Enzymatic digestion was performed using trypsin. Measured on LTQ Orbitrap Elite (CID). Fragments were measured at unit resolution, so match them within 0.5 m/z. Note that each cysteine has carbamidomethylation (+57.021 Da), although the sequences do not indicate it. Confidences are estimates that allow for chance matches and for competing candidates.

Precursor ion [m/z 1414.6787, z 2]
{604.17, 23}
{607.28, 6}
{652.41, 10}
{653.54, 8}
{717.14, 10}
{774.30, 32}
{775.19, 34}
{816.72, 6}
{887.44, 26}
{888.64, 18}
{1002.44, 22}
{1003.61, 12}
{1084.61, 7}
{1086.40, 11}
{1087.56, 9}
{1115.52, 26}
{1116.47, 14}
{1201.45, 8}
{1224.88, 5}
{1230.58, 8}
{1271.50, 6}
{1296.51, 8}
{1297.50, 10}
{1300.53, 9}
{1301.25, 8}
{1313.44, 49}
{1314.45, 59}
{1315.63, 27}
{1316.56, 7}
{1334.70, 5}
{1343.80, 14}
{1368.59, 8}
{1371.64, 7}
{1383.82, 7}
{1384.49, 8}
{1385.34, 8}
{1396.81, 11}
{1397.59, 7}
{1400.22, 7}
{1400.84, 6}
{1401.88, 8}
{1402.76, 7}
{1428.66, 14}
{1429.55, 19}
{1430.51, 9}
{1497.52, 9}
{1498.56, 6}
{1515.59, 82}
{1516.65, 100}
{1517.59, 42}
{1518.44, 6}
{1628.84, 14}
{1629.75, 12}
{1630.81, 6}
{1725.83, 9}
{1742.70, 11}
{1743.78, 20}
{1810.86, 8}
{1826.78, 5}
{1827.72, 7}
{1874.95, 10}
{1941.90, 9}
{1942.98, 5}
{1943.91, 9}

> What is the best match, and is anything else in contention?
DNPVLIMGDMNISPTDLDIGIGEENR
Certainty: firm, 99%
Competing matches: none in contention

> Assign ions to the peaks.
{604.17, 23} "y5"
{607.28, 6} "?"
{652.41, 10} "b6"
{653.54, 8} "?"
{717.14, 10} "y6"
{774.30, 32} "y7"
{775.19, 34} "?"
{816.72, 6} "?"
{887.44, 26} "y8"
{888.64, 18} "y8 iso1"
{1002.44, 22} "y9"
{1003.61, 12} "y9 iso1"
{1084.61, 7} "?"
{1086.40, 11} "b10"
{1087.56, 9} "b10 iso1"
{1115.52, 26} "y10"
{1116.47, 14} "y10 iso1"
{1201.45, 8} "?"
{1224.88, 5} "?"
{1230.58, 8} "y11"
{1271.50, 6} "?"
{1296.51, 8} "b12-NH3"
{1297.50, 10} "?"
{1300.53, 9} "y24^2"
{1301.25, 8} "?"
{1313.44, 49} "b12"
{1314.45, 59} "y12-NH3"
{1315.63, 27} "y12-NH3 iso1"
{1316.56, 7} "?"
{1334.70, 5} "?"
{1343.80, 14} "?"
{1368.59, 8} "?"
{1371.64, 7} "?"
{1383.82, 7} "?"
{1384.49, 8} "?"
{1385.34, 8} "?"
{1396.81, 11} "?"
{1397.59, 7} "?"
{1400.22, 7} "?"
{1400.84, 6} "?"
{1401.88, 8} "?"
{1402.76, 7} "?"
{1428.66, 14} "y13"
{1429.55, 19} "?"
{1430.51, 9} "?"
{1497.52, 9} "?"
{1498.56, 6} "?"
{1515.59, 82} "y14"
{1516.65, 100} "?"
{1517.59, 42} "?"
{1518.44, 6} "?"
{1628.84, 14} "y15"
{1629.75, 12} "y15 iso1"
{1630.81, 6} "?"
{1725.83, 9} "y16-NH3"
{1742.70, 11} "y16"
{1743.78, 20} "?"
{1810.86, 8} "?"
{1826.78, 5} "b17"
{1827.72, 7} "b17 iso1"
{1874.95, 10} "?"
{1941.90, 9} "b18"
{1942.98, 5} "b18 iso1"
{1943.91, 9} "?"

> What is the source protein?
Exodeoxyribonuclease III (xthA, P09030), residues 143 to 168.

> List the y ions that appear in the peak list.
y5, y6, y7, y8, y9, y10, y11, y13, y14, y15, y16 and y24.

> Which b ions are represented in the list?
b6, b10, b12, b17 and b18.